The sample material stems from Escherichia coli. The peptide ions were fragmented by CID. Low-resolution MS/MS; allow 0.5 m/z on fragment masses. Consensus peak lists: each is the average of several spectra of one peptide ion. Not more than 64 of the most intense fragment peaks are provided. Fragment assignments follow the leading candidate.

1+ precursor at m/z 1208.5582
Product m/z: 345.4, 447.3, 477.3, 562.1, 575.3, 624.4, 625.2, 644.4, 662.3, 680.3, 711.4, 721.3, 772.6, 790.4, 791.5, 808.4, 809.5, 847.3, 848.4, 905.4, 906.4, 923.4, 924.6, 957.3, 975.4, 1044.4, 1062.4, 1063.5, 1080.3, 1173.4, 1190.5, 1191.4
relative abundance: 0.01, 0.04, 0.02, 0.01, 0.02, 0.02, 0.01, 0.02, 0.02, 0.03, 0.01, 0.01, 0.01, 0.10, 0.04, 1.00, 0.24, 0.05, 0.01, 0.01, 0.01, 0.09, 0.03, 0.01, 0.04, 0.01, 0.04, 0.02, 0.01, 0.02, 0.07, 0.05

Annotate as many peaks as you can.
y5 (624.4) | y7 +PS (808.4) | y8 +D (923.4) | b7 (847.3) | b8 +Q (975.4) | b9 +S (1062.4) | y7-H2O (790.4) | prec-H2O (1190.5) | y7-H2O isotope (791.5) | y7 isotope (809.5) | b7 isotope (848.4) | y8 isotope (924.6) | b9 isotope (1063.5)

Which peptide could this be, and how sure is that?
WVDPSFDQSK
Est. probability: 99%

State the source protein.
Uncharacterized lipoprotein YdcL (ydcL, P64451), residues 55 to 64.

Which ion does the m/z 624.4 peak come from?
It is y5 at m/z 624.4: the last 5 residues (FDQSK), charge 1+.